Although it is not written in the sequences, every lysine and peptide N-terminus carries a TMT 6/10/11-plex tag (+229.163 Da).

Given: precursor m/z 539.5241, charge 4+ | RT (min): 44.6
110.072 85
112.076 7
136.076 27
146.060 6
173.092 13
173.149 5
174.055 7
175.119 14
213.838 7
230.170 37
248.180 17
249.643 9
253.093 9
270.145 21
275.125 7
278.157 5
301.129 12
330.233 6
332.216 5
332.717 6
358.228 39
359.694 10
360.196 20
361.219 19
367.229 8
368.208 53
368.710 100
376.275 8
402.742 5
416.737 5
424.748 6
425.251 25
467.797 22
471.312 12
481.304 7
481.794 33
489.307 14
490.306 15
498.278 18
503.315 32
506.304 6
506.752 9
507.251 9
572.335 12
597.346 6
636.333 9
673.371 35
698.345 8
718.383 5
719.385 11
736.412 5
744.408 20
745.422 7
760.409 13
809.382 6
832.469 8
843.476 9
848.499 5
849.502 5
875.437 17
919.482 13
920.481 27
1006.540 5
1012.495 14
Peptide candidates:
1. QLSDAVYHHDYVHSVR, probability 0.99
Cleavages seen: 13 of 15
Protein: Nebulin (NEB, F6U1P4)
Position in protein: 6119-6134
Taxon: Equus caballus
Observed mass: 2154.067 Da
Order taken from the database: S3-D4, S14-V15
Peak annotations: 175.119 is y1, 361.219 is y3, 498.278 is y4, 249.643 is y4++, 597.346 is y5, 760.409 is y6, 875.437 is y7, 1012.495 is y8, 506.752 is y8++, 358.228 is b1, 471.312 is b2, 673.371 is b4, 744.408 is b5, 843.476 is b6, 1006.540 is b7, 698.345 is b10++, 330.233 is a1, 110.072 is immonium H, 136.076 is immonium Y, 230.170 is whole tag, 507.251 is y8++ iso1, 745.422 is b5 iso1

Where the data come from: The sample analysed here came from Equus caballus. Experimental condition: strain: Warmblood; material: gluteus medius muscle; mixed groups: myofibrillar myopathy and control horses in one TMT10 set; extract: RIPA buffer protein extract, tryptic peptides. Digested with trypsin. The mass spectrometer used for acquisition was Q Exactive HF.